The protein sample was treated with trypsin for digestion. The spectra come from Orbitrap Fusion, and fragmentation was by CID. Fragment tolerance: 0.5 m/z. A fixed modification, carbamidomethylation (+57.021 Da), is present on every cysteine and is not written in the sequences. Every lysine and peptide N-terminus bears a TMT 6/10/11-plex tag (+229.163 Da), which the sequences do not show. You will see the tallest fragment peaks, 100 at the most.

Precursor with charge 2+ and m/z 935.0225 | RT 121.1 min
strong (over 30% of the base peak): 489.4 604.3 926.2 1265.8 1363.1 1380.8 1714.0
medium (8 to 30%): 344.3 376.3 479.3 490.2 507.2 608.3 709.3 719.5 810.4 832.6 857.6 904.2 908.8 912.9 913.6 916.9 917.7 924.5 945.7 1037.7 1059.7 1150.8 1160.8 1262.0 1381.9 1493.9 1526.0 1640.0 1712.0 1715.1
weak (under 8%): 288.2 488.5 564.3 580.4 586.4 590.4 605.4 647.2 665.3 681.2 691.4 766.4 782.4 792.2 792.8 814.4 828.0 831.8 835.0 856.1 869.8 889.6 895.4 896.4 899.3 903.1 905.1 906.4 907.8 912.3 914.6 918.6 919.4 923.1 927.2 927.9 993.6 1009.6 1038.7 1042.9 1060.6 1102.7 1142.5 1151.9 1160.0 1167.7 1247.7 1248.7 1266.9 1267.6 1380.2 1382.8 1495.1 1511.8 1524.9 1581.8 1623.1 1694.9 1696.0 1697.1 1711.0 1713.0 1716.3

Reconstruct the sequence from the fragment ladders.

Taking the precursor at m/z 935.0225 with its charge of 2+, we get a neutral mass of 1868.030 Da.

Beginning at water plus a proton (19.018), read the y ions from the C-terminus:
y1 376.3: +357.3 = K(+229.16)
y2 489.4: +113.1 = L/I
y3 604.3: +114.9 = D
y4 719.5: +115.2 = D
y5 832.6: +113.1 = L/I
y6 945.7: +113.1 = L/I
y7 1059.7: +114.0 = N
y8 1160.8: +101.1 = T
y9 1262.0: +101.2 = T
y10 1363.1: +101.1 = T
y11 1526.0: +162.9 = Y
Difference between MH+ and the last y ion: 343.0 = N with the terminal +229.16

b series (read from the N-terminus; start 1.007, a proton):
b1 344.3: +343.3 = N with the terminal +229.16
b2 507.2: +162.9 = Y
b3 608.3: +101.1 = T
b4 709.3: +101.0 = T
b5 810.4: +101.1 = T
b6 924.5: +114.1 = N
b7 1037.7: +113.2 = L/I
b8 1150.8: +113.1 = L/I
b9 1265.8: +115.0 = D
b10 1380.8: +115.0 = D
b11 1493.9: +113.1 = L/I
Subtracting water and the last b ion from MH+: 357.1 = K(+229.16)

Peptide match NYTTTNLLDDLK; calc. mass 1868.030 Da. These steps cannot tell L from I.

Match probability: 0.99
Peak labels:
344.3  b1
376.3  y1
479.3  a2
489.4  y2
507.2  b2
580.4  a3
586.4  y3-H2O
590.4  b3-H2O
604.3  y3
605.4  y3 isotope
608.3  b3
691.4  b4-H2O
709.3  b4
719.5  y4
782.4  a5
810.4  b5
832.6  y5
906.4  b6-H2O
924.5  b6
926.2  precursor-H2O^2+
945.7  y6
1009.6  a7
1037.7  b7
1038.7  b7 isotope
1059.7  y7
1060.6  y7 isotope
1150.8  b8
1151.9  b8 isotope
1160.8  y8
1247.7  b9-H2O
1262.0  y9
1265.8  b9
1266.9  b9 isotope
1363.1  y10
1380.8  b10
1381.9  b10 isotope
1493.9  b11
1495.1  b11 isotope
1526.0  y11